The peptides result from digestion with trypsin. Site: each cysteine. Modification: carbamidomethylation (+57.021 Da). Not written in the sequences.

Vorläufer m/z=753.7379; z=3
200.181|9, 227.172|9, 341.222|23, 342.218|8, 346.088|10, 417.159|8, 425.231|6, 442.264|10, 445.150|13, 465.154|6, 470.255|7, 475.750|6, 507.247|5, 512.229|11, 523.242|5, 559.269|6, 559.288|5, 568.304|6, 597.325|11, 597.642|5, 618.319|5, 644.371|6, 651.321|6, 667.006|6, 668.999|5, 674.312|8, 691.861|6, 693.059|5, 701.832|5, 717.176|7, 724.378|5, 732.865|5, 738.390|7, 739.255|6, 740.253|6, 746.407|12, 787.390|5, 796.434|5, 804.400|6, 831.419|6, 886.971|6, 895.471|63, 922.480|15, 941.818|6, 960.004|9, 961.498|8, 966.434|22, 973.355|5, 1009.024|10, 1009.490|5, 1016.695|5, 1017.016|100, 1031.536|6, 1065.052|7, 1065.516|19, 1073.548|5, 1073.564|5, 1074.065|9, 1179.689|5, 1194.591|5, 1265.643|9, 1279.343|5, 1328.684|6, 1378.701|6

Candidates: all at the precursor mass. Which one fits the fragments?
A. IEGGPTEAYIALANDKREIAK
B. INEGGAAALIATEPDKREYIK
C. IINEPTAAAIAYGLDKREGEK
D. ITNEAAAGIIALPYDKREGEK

C
How many b and y ions match? 2 for A, 1 for B, 13 for C and 3 for D.

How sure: 99%
Assigned peaks:
- 618.32: y5
- 746.41: y6
- 1031.54: y9
- 1194.59: y10
- 1265.64: y11
- 796.43: y15²⁺
- 895.47: y17²⁺
- 960.00: y18²⁺
- 1017.02: y19²⁺
- 1073.56: y20²⁺
- 227.17: b2
- 341.22: b3
- 470.26: b4
- 886.97: y17-NH3²⁺
- 1065.05: y20-NH3²⁺
- 442.26: a4
- 1074.07: y20²⁺ isotope